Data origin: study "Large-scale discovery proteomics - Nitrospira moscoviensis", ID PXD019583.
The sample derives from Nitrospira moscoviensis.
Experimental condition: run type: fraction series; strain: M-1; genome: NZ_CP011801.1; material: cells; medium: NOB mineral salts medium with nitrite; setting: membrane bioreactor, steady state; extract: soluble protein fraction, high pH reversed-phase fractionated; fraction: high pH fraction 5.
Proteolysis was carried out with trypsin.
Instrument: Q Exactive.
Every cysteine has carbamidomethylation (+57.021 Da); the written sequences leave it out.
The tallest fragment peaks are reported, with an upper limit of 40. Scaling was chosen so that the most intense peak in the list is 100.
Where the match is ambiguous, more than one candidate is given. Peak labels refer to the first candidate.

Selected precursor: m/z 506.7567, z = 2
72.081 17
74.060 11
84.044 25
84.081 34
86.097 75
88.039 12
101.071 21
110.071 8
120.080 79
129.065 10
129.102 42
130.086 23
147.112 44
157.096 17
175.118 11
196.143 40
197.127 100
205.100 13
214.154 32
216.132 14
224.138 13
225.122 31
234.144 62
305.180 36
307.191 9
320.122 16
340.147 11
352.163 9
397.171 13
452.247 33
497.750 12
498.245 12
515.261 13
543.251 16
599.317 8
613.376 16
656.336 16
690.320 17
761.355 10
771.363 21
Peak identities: 84.044 imm(Q-17) | 84.081 imm(K-17) | 86.097 imm(L/I) | 88.039 imm(D) | 101.071 a1 | 120.080 imm(F) | 129.102 y1-18 | 130.086 y1-17 | 147.112 y1 | 214.154 a2 | 216.132 y2-18 | 224.138 b2-18 | 225.122 b2-17 | 234.144 y2 | 305.180 y3 | 320.122 internal DGF | 340.147 b3-17 | 352.163 internal GFF | 397.171 b4-17 | 452.247 y4 | 497.750 p-18^2+ | 498.245 p-17^2+ | 543.251 b5-18 | 599.317 y5 | 656.336 y6 | 690.320 b6-18 | 761.355 b7-18 | 771.363 y7
Potential peptides:
- QLDGFFASK | very high
Formula: C47H69N11O14; Calculated mass: 1011.5025 Da; Precursor mass error: -3.6 ppm; Backbone bonds with an ion: 7 of 8; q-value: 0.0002; Protein: AmmeMemoRadiSam system protein B (NITMOv2_3296, A0A0K2GFQ7); Taxon: Nitrospira moscoviensis; Precursor neutral mass: 1011.499 Da